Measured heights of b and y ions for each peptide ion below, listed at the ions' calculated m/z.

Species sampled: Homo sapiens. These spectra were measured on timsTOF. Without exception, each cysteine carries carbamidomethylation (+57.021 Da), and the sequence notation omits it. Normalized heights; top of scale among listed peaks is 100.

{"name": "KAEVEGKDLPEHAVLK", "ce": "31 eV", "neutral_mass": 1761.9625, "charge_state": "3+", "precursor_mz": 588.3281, "peak_list": [[260.197, 41, "y2"], [397.232, 84, "y7^2+"], [428.250, 32, "b4"], [429.222, 56, "b8^2+"], [453.774, 45, "y8^2+"], [557.293, 30, "b5"], [567.361, 34, "y5"], [603.846, 63, "y11^2+"], [614.314, 42, "b6"], [667.341, 18, "b12^2+"], [696.404, 100, "y6"], [702.859, 49, "b13^2+"], [717.901, 41, "y13^2+"], [742.409, 21, "b7"], [752.394, 30, "b14^2+"], [782.422, 49, "y14^2+"], [793.457, 76, "y7"], [808.936, 61, "b15^2+"], [817.941, 59, "y15^2+"], [857.436, 17, "b8"], [906.541, 52, "y8"], [970.520, 36, "b9"], [1021.568, 34, "y9"]]}

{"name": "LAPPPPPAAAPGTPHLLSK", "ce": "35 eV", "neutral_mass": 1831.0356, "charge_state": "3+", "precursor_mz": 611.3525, "peak_list": [[347.229, 55, "y3"], [398.240, 87, "y7^2+"], [460.313, 47, "y4"], [475.277, 100, "y9^2+"], [546.314, 73, "y11^2+"], [573.340, 73, "b6"], [630.359, 60, "y13^2+"], [678.885, 80, "y14^2+"], [694.425, 53, "y6"], [727.412, 83, "y15^2+"], [852.494, 37, "y8"], [949.547, 37, "y9"], [1020.584, 23, "y10"]]}

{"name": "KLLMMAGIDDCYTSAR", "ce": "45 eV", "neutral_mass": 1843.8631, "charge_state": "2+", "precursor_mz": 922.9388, "peak_list": [[333.188, 76, "y3"], [355.270, 50, "b3"], [434.236, 33, "y4"], [486.311, 100, "b4"], [597.299, 47, "y5"], [617.351, 68, "b5"], [688.388, 97, "b6"], [745.410, 57, "b7"], [757.330, 88, "y6"], [858.494, 52, "b8"], [872.357, 50, "y7"], [973.521, 8, "b9"], [987.384, 79, "y8"], [1088.548, 14, "b10"], [1100.468, 32, "y9"], [1157.489, 63, "y10"], [1228.526, 63, "y11"], [1359.567, 16, "y12"], [1411.642, 67, "b12"], [1490.607, 34, "y13"]]}

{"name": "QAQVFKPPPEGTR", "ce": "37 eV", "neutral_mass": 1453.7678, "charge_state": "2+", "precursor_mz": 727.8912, "peak_list": [[427.230, 74, "b4"], [574.298, 58, "b5"], [656.336, 8, "y6"], [753.389, 100, "y7"], [1028.552, 48, "y9"], [1255.679, 11, "y11"]]}

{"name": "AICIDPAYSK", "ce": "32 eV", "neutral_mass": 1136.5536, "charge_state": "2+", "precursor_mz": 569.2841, "peak_list": [[234.145, 6, "y2"], [345.159, 8, "b3"], [397.208, 11, "y3"], [468.245, 9, "y4"], [565.298, 100, "y5"], [573.270, 5, "b5"], [670.323, 6, "b6"], [680.325, 36, "y6"], [741.360, 2, "b7"], [793.409, 21, "y7"], [953.440, 36, "y8"]]}

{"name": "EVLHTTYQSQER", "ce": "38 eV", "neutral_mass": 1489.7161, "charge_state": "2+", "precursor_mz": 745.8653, "peak_list": [[479.261, 76, "b4"], [681.357, 100, "b6"], [911.422, 46, "y7"], [1012.469, 44, "y8"], [1316.612, 49, "b11"]]}

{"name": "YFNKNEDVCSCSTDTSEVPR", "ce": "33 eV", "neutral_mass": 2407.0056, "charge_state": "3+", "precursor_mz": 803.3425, "peak_list": [[311.139, 38, "b2"], [371.240, 79, "y3"], [425.182, 70, "b3"], [452.722, 99, "y8^2+"], [500.283, 42, "y4"], [505.733, 73, "b8^2+"], [587.315, 70, "y5"], [619.770, 78, "y11^2+"], [629.264, 43, "b10^2+"], [667.320, 33, "b5"], [688.362, 62, "y6"], [699.785, 77, "y12^2+"], [709.279, 46, "b11^2+"], [749.319, 46, "y13^2+"], [796.362, 48, "b6"], [803.389, 42, "y7"], [860.833, 100, "b14^2+"], [904.437, 46, "y8"], [911.389, 65, "b7"], [928.375, 72, "y16^2+"], [991.469, 84, "y9"], [1010.458, 63, "b8"], [1049.444, 11, "y18^2+"], [1151.500, 7, "y10"], [1238.532, 97, "y11"], [1257.521, 53, "b10"], [1398.562, 48, "y12"]]}

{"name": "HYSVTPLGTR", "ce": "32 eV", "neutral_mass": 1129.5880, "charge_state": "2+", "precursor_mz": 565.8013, "peak_list": [[301.130, 68, "b2"], [644.373, 54, "y6"], [743.441, 37, "y7"], [798.414, 72, "b7"], [830.473, 100, "y8"], [993.536, 52, "y9"]]}

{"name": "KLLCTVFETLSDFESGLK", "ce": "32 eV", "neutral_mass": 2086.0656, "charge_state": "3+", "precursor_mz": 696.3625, "peak_list": [[260.197, 69, "y2"], [355.270, 75, "b3"], [496.268, 93, "b8^2+"], [498.256, 67, "y9^2+"], [515.301, 55, "b4"], [533.293, 54, "y5"], [548.780, 77, "y10^2+"], [616.349, 21, "b5"], [680.361, 83, "y6"], [715.417, 45, "b6"], [795.388, 24, "y7"], [862.486, 33, "b7"], [882.420, 88, "y8"], [923.451, 100, "y16^2+"], [991.528, 48, "b8"], [995.504, 55, "y9"], [1092.576, 77, "b9"]]}

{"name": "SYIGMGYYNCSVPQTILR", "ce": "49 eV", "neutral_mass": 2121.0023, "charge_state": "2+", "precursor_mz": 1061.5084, "peak_list": [[288.203, 37, "y2"], [364.187, 44, "b3"], [401.287, 37, "y3"], [421.208, 10, "b4"], [502.335, 20, "y4"], [552.249, 41, "b5"], [609.270, 42, "b6"], [630.393, 37, "y5"], [727.446, 100, "y6"], [772.333, 27, "b7"], [826.515, 18, "y7"], [913.547, 22, "y8"], [935.397, 15, "b8"], [1073.577, 62, "y9"], [1187.620, 12, "y10"], [1209.470, 16, "b10"], [1350.683, 7, "y11"], [1570.768, 36, "y13"]]}

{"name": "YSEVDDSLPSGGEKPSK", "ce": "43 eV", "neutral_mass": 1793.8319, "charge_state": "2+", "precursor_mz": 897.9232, "peak_list": [[331.198, 52, "y3"], [380.145, 100, "b3"], [479.214, 60, "b4"], [702.378, 73, "y7"], [709.268, 53, "b6"], [886.463, 95, "y9"], [1086.579, 50, "y11"], [1415.701, 10, "y14"]]}

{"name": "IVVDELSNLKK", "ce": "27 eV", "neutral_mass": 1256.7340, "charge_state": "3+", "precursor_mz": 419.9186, "peak_list": [[312.228, 49, "b3"], [388.292, 11, "y3"], [473.764, 15, "y8^2+"], [523.298, 76, "y9^2+"], [556.298, 38, "b5"], [589.367, 100, "y5"], [702.451, 30, "y6"], [831.493, 34, "y7"], [946.520, 13, "y8"]]}

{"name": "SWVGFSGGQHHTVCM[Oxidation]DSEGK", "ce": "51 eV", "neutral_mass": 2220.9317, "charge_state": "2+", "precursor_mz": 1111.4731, "peak_list": [[373.187, 100, "b3"], [420.209, 99, "y4"], [430.208, 35, "b4"], [778.352, 32, "b8"], [941.370, 93, "y8"], [1179.477, 93, "y10"]]}

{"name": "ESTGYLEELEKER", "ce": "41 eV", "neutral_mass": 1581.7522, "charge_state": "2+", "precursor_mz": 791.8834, "peak_list": [[375.151, 49, "b4"], [561.299, 34, "y4"], [651.298, 97, "b6"], [674.383, 31, "y5"], [803.426, 32, "y6"], [932.468, 100, "y7"], [1045.552, 49, "y8"], [1208.616, 9, "y9"]]}